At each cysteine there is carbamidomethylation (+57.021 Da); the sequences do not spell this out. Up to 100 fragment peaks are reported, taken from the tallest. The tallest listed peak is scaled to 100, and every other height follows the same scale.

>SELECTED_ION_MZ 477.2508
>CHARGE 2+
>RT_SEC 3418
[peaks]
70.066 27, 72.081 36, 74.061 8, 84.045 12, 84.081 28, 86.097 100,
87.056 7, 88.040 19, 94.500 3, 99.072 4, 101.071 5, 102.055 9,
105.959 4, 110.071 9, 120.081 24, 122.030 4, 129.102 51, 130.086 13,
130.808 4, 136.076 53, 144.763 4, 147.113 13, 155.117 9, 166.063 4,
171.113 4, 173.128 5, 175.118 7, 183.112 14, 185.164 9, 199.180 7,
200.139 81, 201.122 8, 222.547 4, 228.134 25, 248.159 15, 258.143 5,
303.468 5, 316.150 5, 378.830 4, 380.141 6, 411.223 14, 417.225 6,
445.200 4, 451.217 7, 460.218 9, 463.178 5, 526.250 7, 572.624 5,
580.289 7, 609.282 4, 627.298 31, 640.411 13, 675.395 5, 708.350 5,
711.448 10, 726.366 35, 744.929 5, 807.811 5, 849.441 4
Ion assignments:
Imm-V 72.08
Imm-T 74.06
Imm-K-17 84.08
Imm-L/I 86.10
a1 87.06
Imm-D 88.04
y1-18 129.10
y1-17 130.09
Imm-Y 136.08
y1 147.11
internal VT-28 173.13
internal VT-18 183.11
a2 200.14
internal VT 201.12
b2 228.13
y2 248.16
internal VTD 316.15
internal TDY 380.14
y3 411.22
y4 526.25
y5-18 609.28
y5 627.30
y6-18 708.35
y6 726.37
Peptide: NLVTDYTK
Confidence: 99%
Mods: none
Molecular formula: C42H68N10O15
Monoisotopic mass: 952.4866 Da
Mass error: +0.5 ppm
Explained intensity: 70%
Backbone bonds with an ion: 6 of 7
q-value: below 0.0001
Species: Bacillus atrophaeus
Order taken from the database: N1-L2

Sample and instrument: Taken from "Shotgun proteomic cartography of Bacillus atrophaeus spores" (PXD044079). Source species: Bacillus atrophaeus ATCC 9372. Sample conditions: strain: ATCC 9372; material: spores; extract: SDS-PAGE single band, trypsin digest. Digest: trypsin. MS instrument: Q Exactive HF.